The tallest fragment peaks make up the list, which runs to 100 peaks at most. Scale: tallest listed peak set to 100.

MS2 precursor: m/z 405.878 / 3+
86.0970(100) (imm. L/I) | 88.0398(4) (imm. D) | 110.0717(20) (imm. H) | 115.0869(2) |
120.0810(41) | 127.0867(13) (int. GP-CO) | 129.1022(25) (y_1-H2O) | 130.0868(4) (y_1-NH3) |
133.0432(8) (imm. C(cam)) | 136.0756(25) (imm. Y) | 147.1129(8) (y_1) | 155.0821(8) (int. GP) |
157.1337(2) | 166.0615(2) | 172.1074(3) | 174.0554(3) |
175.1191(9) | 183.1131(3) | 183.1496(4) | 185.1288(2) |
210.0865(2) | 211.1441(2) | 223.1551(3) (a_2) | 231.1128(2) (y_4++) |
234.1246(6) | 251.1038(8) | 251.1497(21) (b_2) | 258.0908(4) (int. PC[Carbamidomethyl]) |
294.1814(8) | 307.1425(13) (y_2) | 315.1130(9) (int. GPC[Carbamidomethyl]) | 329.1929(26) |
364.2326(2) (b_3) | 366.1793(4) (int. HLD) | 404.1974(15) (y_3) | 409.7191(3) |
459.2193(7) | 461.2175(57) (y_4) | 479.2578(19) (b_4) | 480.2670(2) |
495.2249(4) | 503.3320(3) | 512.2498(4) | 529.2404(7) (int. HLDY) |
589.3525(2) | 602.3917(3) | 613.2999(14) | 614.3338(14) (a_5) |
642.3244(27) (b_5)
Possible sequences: {"LHLDYIGPC[Carbamidomethyl]K": 0.99}
Chemical formula: C55H86N14O15S; Calculated mass: 1214.6118 Da; Matched intensity: 71%; Bonds covered: 8 of 9; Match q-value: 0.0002; From protein: SPARC (SPARC, P09486); Residues: 141-150; Protein's organism: Homo sapiens; Measured neutral mass: 1214.612 Da

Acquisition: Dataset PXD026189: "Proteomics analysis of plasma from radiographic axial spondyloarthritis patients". In terms of species, the sample is from Homo sapiens. Plasma proteomics of biologic-naive axial spondyloarthritis patients before and during treatment with the TNF inhibitor adalimumab, sampled at baseline, day 3-5, week 2 and week 14. Patients were classified as responders or non-responders by ASAS20 at week 14 to find markers of treatment effect and response. Experimental condition: material: depleted plasma; time: baseline; treatment: none (pre-treatment); clinical group: axial spondyloarthritis, non-responder. Digestion of the proteins employed trypsin. Data were collected on Q Exactive HF.